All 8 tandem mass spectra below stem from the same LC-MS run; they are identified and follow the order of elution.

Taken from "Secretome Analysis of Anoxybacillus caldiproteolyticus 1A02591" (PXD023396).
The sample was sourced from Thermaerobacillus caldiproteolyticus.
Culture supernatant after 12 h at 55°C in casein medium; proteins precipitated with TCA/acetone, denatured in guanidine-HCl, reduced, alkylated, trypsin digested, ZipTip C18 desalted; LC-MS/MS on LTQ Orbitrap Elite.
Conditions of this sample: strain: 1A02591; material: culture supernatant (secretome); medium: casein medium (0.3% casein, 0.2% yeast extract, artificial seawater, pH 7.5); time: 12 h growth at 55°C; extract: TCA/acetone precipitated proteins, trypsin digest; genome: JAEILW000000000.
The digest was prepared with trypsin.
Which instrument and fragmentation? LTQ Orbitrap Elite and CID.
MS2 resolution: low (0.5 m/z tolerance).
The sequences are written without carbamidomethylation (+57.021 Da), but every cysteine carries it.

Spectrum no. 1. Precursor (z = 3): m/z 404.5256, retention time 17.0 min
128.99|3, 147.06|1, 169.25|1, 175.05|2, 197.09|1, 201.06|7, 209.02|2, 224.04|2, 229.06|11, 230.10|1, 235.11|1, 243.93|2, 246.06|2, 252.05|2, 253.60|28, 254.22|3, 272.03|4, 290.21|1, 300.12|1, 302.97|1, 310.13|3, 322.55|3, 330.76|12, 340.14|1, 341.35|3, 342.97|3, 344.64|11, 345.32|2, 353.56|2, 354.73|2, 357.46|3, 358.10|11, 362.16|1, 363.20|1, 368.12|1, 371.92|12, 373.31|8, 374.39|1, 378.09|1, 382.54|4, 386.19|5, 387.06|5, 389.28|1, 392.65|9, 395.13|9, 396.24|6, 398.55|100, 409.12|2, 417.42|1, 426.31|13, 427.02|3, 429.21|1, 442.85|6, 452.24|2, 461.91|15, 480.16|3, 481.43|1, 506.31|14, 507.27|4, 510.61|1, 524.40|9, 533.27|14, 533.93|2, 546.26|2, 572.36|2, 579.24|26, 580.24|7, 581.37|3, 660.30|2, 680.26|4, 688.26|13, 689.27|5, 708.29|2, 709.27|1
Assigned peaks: 310.13 (y2) | 506.31 (y4) | 253.60 (y4^2+) | 358.10 (y6^2+) | 426.31 (y7^2+) | 461.91 (y8^2+) | 533.27 (b9^2+) | 272.03 (b2-H2O) | 480.16 (b4-H2O) | 688.26 (b6-H2O) | 344.64 (b6-H2O^2+) | 524.40 (b9-H2O^2+) | 398.55 (parent-H2O^3+) | 507.27 (y4 isotope) | 689.27 (b6-H2O isotope)
Match: ECAHAHPVYK - 0.99
Calculated monoisotopic mass: 1210.5553 Da
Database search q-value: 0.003

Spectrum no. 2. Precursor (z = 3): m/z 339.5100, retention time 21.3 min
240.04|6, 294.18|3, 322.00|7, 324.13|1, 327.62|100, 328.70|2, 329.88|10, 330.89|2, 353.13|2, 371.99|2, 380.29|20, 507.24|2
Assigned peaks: 294.18 (y2) | 329.88 (y5^2+) | 380.29 (y6^2+)
Match: EQTHQVFK - 0.90
Calculated monoisotopic mass: 1015.5087 Da
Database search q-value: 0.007

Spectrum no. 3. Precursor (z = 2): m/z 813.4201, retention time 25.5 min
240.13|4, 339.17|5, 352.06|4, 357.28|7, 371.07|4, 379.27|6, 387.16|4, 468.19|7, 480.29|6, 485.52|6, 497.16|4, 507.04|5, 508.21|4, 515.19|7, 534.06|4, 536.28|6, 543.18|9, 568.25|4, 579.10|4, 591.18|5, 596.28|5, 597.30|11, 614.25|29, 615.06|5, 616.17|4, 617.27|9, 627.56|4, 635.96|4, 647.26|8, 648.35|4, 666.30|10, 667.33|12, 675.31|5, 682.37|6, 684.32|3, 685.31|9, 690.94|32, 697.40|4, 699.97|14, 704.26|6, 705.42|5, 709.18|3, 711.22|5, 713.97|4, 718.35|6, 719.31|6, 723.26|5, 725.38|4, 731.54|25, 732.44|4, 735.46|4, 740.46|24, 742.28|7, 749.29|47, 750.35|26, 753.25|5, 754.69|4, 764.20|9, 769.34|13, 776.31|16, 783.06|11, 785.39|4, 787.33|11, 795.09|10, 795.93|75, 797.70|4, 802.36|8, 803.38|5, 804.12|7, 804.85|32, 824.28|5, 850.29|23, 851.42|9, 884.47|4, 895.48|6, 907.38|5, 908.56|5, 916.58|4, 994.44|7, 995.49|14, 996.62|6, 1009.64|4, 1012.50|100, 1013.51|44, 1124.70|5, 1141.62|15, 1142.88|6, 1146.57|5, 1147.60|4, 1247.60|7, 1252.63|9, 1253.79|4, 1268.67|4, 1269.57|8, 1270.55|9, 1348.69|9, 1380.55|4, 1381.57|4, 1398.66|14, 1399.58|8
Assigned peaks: 379.27 (y3) | 480.29 (y4) | 617.27 (y5) | 802.36 (y7) | 1012.50 (y9) | 1141.62 (y10) | 1269.57 (y11) | 1398.66 (y12) | 699.97 (y12^2+) | 764.20 (y13^2+) | 357.28 (b3) | 614.25 (b5) | 711.22 (b6) | 895.48 (b8) | 1009.64 (b9) | 1146.57 (b10) | 1247.60 (b11) | 1348.69 (b12) | 740.46 (b13^2+) | 785.39 (y7-NH3) | 994.44 (y9-H2O) | 995.49 (y9-NH3) | 1252.63 (y11-NH3) | 1381.57 (y12-NH3) | 690.94 (y12-H2O^2+) | 339.17 (b3-H2O) | 468.19 (b4-NH3) | 596.28 (b5-H2O) | 597.30 (b5-NH3) | 731.54 (y6 or b13-H2O^2+) | 615.06 (b5 isotope) | 803.38 (y7 isotope) | 996.62 (y9-NH3 isotope) | 1013.51 (y9 isotope) | 1147.60 (b10 isotope) | 1253.79 (y11-NH3 isotope) | 1399.58 (y12 isotope)
Match: VKEQEPLANHTTMK - 0.99
Calculated monoisotopic mass: 1624.8243 Da
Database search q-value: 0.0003

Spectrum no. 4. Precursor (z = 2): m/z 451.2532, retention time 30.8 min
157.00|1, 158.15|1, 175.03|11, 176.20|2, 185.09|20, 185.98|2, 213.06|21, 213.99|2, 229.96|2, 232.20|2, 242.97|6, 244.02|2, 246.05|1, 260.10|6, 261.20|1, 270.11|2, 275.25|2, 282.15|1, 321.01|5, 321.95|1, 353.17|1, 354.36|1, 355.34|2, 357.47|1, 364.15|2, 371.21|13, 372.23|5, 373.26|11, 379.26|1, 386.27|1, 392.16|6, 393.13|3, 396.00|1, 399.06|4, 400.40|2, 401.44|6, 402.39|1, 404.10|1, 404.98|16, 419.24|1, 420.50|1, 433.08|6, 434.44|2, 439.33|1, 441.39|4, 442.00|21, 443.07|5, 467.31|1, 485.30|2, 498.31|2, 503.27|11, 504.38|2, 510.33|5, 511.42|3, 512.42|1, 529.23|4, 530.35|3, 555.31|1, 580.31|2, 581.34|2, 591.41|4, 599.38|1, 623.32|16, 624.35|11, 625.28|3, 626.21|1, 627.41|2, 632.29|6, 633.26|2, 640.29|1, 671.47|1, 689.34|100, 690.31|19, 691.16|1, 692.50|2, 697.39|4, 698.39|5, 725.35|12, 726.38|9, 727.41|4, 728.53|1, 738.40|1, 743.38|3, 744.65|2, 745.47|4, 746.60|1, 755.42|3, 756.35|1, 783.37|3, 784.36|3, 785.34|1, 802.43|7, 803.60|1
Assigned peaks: 503.27 (y4) | 632.29 (y5) | 689.34 (y6) | 802.43 (y7) | 213.06 (b2) | 270.11 (b3) | 627.41 (b6) | 755.42 (b7) | 784.36 (y7-H2O) | 185.09 (a2) | 371.21 (a4) | 442.00 (parent-H2O^2+) | 504.38 (y4 isotope) | 633.26 (y5 isotope) | 690.31 (y6 isotope) | 756.35 (b7 isotope) | 785.34 (y7-H2O isotope) | 803.60 (y7 isotope)
Match: VLGEVEQK - 0.99
Calculated monoisotopic mass: 900.4916 Da
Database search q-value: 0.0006

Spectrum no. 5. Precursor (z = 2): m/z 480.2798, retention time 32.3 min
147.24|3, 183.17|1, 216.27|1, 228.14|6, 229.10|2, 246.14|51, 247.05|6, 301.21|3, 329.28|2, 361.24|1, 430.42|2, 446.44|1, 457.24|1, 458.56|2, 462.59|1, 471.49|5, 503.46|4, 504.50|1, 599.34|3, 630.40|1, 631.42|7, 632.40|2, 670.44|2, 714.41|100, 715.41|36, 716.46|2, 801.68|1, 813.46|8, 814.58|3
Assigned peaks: 147.24 (y1) | 246.14 (y2) | 361.24 (y3) | 599.34 (b5) | 714.41 (b6) | 813.46 (b7) | 228.14 (y2-H2O) | 183.17 (b2-H2O) | 329.28 (a3) | 471.49 (parent-H2O^2+) | 715.41 (b6 isotope) | 814.58 (b7 isotope)
Match: TVRLEDVK - 0.90
Calculated monoisotopic mass: 958.5447 Da
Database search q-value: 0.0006

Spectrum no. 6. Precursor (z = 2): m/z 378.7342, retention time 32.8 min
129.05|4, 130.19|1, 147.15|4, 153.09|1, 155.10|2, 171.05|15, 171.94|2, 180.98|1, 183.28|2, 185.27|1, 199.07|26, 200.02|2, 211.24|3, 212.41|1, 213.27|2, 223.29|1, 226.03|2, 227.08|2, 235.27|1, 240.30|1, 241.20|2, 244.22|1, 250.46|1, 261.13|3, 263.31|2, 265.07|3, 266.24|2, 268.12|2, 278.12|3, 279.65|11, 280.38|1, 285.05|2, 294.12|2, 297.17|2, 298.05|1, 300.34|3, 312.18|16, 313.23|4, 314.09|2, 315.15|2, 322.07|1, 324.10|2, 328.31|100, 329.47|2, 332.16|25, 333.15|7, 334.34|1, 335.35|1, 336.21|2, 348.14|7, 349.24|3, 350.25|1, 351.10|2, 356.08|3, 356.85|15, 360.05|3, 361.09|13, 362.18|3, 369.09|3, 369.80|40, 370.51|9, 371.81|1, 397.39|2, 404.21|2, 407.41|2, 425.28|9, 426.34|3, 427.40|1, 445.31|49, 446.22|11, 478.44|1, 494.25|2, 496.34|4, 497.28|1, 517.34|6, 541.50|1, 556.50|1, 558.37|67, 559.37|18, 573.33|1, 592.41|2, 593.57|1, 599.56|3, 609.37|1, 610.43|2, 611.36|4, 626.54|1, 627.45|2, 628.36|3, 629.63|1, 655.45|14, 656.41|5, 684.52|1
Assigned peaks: 147.15 (y1) | 261.13 (y2) | 332.16 (y3) | 445.31 (y4) | 558.37 (y5) | 279.65 (y5^2+) | 655.45 (y6) | 328.31 (y6^2+) | 199.07 (b2) | 312.18 (b3) | 425.28 (b4) | 496.34 (b5) | 610.43 (b6) | 294.12 (b3-H2O) | 171.05 (a2) | 369.80 (parent-H2O^2+) | 370.51 (parent-NH3^2+) | 426.34 (b4 isotope) | 446.22 (y4 isotope) | 497.28 (b5 isotope) | 559.37 (y5 isotope) | 656.41 (y6 isotope)
Match: TPILANK - 0.99
Calculated monoisotopic mass: 755.4541 Da
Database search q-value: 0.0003

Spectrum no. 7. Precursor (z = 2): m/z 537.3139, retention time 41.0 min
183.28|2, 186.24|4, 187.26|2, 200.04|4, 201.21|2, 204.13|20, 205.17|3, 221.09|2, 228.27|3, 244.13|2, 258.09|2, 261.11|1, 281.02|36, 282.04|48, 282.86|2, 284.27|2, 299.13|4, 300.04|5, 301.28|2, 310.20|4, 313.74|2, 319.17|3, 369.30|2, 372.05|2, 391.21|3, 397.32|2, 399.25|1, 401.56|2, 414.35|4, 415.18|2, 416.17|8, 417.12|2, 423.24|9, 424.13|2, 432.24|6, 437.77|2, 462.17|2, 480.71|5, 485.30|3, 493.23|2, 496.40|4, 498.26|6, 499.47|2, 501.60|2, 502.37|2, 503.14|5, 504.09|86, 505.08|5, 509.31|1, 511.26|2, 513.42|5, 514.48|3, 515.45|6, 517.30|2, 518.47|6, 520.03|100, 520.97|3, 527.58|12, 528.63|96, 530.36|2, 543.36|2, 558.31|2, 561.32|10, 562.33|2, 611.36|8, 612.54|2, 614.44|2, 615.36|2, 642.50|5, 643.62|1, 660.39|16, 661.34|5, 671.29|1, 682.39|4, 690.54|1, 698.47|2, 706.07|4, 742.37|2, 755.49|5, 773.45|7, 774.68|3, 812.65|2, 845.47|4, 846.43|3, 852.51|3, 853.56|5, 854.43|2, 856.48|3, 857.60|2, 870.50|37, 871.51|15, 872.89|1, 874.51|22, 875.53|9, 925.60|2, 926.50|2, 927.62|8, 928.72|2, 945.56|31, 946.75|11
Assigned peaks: 204.13 (y2) | 319.17 (y3) | 432.24 (y4) | 561.32 (y5) | 281.02 (y5^2+) | 660.39 (y6) | 773.45 (y7) | 874.51 (y8) | 945.56 (y9) | 513.42 (b5) | 870.50 (b8) | 927.62 (b9) | 186.24 (y2-H2O) | 856.48 (y8-H2O) | 183.28 (b2-NH3) | 496.40 (b5-NH3) | 852.51 (b8-H2O) | 853.56 (b8-NH3) | 528.63 (parent-H2O^2+) | 562.33 (y5 isotope) | 661.34 (y6 isotope) | 854.43 (b8-NH3 isotope) | 857.60 (y8-H2O isotope) | 871.51 (b8 isotope) | 875.53 (y8 isotope) | 928.72 (b9 isotope) | 946.75 (y9 isotope)
Match: KATLVEIDGK - 0.99
Calculated monoisotopic mass: 1072.6128 Da
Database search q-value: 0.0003

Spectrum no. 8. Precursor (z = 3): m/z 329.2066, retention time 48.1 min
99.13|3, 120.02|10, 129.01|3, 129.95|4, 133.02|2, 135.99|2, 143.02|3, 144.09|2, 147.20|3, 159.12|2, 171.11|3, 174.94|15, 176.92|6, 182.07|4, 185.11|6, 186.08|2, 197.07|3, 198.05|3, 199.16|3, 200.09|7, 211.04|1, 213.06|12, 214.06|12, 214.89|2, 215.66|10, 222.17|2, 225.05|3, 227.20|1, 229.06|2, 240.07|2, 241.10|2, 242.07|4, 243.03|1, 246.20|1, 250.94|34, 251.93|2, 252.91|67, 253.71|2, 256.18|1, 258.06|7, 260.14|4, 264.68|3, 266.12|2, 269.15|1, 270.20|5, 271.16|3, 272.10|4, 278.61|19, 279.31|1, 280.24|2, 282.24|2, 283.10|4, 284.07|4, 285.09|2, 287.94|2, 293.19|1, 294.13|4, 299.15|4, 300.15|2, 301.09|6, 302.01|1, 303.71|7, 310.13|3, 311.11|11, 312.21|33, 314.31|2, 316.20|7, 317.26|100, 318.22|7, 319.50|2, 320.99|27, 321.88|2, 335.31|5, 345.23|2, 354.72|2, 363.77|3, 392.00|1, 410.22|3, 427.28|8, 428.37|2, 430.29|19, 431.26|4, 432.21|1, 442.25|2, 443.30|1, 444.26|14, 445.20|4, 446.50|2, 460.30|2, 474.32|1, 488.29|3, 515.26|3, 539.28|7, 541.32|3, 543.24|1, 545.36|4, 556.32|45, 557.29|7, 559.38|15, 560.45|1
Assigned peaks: 147.20 (y1) | 260.14 (y2) | 317.26 (y3) | 430.29 (y4) | 215.66 (y4^2+) | 559.38 (y5) | 427.28 (b4) | 214.06 (b4^2+) | 556.32 (b5) | 278.61 (b5^2+) | 428.37 (b4 isotope) | 431.26 (y4 isotope) | 557.29 (b5 isotope) | 560.45 (y5 isotope)
Match: KGLQELGLK - 0.99
Calculated monoisotopic mass: 984.5968 Da
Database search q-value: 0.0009